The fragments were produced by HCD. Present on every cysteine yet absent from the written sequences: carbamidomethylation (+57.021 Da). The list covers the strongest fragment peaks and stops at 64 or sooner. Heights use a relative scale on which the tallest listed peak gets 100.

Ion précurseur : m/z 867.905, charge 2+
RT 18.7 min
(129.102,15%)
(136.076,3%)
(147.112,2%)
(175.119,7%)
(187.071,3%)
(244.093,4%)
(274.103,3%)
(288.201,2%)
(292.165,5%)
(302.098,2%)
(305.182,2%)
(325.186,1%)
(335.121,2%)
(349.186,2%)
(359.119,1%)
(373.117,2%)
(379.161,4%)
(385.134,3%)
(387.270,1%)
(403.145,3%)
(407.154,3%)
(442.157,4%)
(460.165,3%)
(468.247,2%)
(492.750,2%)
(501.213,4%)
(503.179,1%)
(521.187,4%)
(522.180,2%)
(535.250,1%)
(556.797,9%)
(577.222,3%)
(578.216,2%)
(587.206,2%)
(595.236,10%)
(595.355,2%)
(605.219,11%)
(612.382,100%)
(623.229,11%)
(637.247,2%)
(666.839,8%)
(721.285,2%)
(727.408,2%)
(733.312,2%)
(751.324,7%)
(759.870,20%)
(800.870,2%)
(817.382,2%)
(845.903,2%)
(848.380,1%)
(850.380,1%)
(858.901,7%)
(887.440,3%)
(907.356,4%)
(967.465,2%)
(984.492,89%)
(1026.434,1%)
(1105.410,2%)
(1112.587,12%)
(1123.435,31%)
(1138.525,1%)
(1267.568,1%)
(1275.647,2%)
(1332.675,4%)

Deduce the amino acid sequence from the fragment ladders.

With m/z 867.905 and charge 2+, the precursor has a neutral mass of 1733.795 Da.

From the C-terminus, the y series, with water plus one proton (19.018) as its origin:
y1 175.119: +156.101 = R
y2 288.201: +113.082 = L/I
y3 387.270: +99.069 = V
y5 612.382: +225.112 = tentatively P + Q, order unknown
y6 727.408: +115.026 = D
y7 887.440: +160.032 = C(+57.02)
y8 984.492: +97.052 = P
y9 1112.587: +128.095 = K
y10 1275.647: +163.060 = Y
y11 1332.675: +57.028 = G
What is left from the last y ion to MH+: 402.13 = a gap (residues unknown)

Reading the b ions from the N-terminus, with a proton (1.007) as the start:
b(n) 274.103: +273.096 = tentatively C(+57.02) + L/I, or S + W, order unknown
b(n) 403.145: +129.042 = E
b(n) 460.165: +57.020 = G
b(n) 623.229: +163.064 = Y
b(n) 751.324: +128.095 = K
b(n) 848.380: +97.056 = P
b(n) 1123.435: +275.055 = tentatively C(+57.02) + D, order unknown

What the steps support is (273.096 Da)EGYKPCD(225.112 Da)VLR; they leave the rest open. Read L as L or I.

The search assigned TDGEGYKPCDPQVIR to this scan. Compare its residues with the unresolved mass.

TDG weighs 273.096, for the gap of 273.096.
PQ weighs 225.111, for the gap of 225.112.
Peptide mass: 1733.804 Da (calculated).

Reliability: 90%
Assignments:
- 175.119: y1
- 288.201: y2
- 387.270: y3
- 612.382: y5
- 727.408: y6
- 887.440: y7
- 984.492: y8
- 492.750: y8^2
- 1112.587: y9
- 556.797: y9^2
- 1275.647: y10
- 1332.675: y11
- 666.839: y11^2
- 759.870: y13^2
- 817.382: y14^2
- 274.103: b3
- 403.145: b4
- 460.165: b5
- 623.229: b6
- 751.324: b7
- 848.380: b8
- 1123.435: b10
- 595.355: y5-NH3
- 967.465: y8-NH3
- 385.134: b4-H2O
- 442.157: b5-H2O
- 605.219: b6-H2O
- 733.312: b7-H2O
- 595.236: a6
- 858.901: parent-H2O^2
- 187.071: int(GE)
- 244.093: int(GEG)
- 292.165: int(YK)
- 302.098: int(DGE)
- 325.186: int(PQV)
- 349.186: int(GYK)
- 359.119: int(DGEG)
- 373.117: int(PCD)
- 407.154: int(GEGY)
- 501.213: int(KPCD)
- 136.076: imm Y